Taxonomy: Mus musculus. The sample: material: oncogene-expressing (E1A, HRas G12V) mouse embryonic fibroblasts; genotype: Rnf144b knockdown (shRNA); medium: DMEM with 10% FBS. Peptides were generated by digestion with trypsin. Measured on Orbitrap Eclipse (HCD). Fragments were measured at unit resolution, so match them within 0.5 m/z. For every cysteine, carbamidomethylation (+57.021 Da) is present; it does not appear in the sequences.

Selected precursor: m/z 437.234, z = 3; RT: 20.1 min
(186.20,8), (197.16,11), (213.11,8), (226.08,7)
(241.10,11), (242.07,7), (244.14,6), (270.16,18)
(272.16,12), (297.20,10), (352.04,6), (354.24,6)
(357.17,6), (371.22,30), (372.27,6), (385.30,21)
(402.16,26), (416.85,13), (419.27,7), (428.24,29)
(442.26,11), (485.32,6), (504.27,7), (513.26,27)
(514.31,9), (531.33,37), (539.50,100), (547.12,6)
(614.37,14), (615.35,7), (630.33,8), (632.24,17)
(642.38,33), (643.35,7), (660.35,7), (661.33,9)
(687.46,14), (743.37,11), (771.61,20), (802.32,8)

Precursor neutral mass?
Result 1308.680 Da; calc: (m/z − 1.00728) × 3.

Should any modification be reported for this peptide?
Negative.

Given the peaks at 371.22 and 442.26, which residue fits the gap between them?
Peak-to-peak difference 71.04; matches alanine (A), residue mass 71.04.

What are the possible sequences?
RDLQEEPAPVR 0.99

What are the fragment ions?
ion	m/z
y3++	186.20
a2	244.14
y5++	270.16
b2	272.16
y3-NH3	354.24
a3	357.17
y3	371.22
y3 iso1	372.27
b3	385.30
y4	442.26
a4	485.32
b4	513.26
b4 iso1	514.31
y5	539.50
b5	642.38
b5 iso1	643.35
b6	771.61

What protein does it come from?
Leucine-rich PPR motif-containing protein, mitochondrial (Lrpprc, Q6PB66), residues 66 to 76.